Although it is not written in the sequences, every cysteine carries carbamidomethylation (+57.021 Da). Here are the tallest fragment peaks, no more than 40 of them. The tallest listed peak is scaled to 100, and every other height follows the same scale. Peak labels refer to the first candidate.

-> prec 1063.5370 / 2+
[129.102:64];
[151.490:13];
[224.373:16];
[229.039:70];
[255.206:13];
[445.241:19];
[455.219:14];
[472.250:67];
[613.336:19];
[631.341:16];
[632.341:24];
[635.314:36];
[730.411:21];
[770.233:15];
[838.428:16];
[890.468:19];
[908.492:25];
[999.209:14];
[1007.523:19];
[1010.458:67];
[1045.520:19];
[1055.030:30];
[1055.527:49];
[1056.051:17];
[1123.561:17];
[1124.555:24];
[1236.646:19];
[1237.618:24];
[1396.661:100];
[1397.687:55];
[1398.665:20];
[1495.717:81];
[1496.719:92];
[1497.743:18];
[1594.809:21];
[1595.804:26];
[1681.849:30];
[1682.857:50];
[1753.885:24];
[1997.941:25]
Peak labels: 472.250 is y4, 635.314 is y5 +Y, 1010.458 is y8 +NNF, 1123.561 is y9 +L, 1236.646 is y10 +L, 1396.661 is y11 +C, 1495.717 is y12 +V, 1594.809 is y13 +V, 1681.849 is y14 +S, 1997.941 is y18, 445.241 is b5, 631.341 is b7 +SV, 730.411 is b8 +V, 455.219 is y4-17, 613.336 is b7-18, 1055.030 is precursor-17(2+), 1055.527 is precursor-17(2+) isotope, 1124.555 is y9 isotope, 1496.719 is y12 isotope, 1595.804 is y13 isotope, 1682.857 is y14 isotope
Candidate: KSGTASVVCLLNNFYPREA (very high, 99%)
Theoretical neutral mass: 2125.0626 Da | Mass error: -1.5 ppm | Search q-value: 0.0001 | Precursor neutral mass: 2125.059 Da | Order not fixed by the main ion series: S2-A5, N12-F14, P16-A19

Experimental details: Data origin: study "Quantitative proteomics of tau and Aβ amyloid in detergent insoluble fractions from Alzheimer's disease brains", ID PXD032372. The sample was taken from Homo sapiens. The sample: material: frontal cortex; clinical group: Alzheimer's disease. Protease for the digest: Lys-N. Acquisition details: instrument Orbitrap Eclipse, fragmentation HCD.